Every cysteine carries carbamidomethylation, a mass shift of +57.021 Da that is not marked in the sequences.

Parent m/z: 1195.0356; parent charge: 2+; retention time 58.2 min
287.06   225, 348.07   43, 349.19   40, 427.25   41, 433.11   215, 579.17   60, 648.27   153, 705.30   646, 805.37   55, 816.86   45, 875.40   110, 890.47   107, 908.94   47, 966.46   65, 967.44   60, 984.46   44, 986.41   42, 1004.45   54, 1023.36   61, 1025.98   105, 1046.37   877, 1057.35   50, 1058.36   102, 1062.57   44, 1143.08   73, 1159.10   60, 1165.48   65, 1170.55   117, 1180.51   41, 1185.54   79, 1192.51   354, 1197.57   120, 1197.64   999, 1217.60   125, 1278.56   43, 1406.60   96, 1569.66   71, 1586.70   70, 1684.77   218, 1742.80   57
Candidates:
1) YMVANQLYELCEAVGPDCTR	90%
Modifications: only the fixed ones
Theoretical neutral mass: 2388.0548 Da
Matched intensity: 23%
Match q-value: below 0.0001
Residues the ladder does not order: Y1-L7, E9-C11, A13-V14, P16-R20
Fragment matches: 648.27: y5, 705.30: y6, 875.40: y8, 1004.45: y9, 1406.60: y12, 1569.66: y13, 1684.77: b14

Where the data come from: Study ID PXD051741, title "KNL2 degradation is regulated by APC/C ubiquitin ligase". Sample from Arabidopsis thaliana. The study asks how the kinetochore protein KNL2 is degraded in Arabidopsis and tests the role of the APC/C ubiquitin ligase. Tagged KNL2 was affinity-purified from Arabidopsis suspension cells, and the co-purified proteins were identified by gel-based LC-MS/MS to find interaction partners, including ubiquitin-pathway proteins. Sample details: extract: IgG bead affinity purification, in-gel tryptic digest. The proteins underwent trypsin digestion. Spectra from maXis.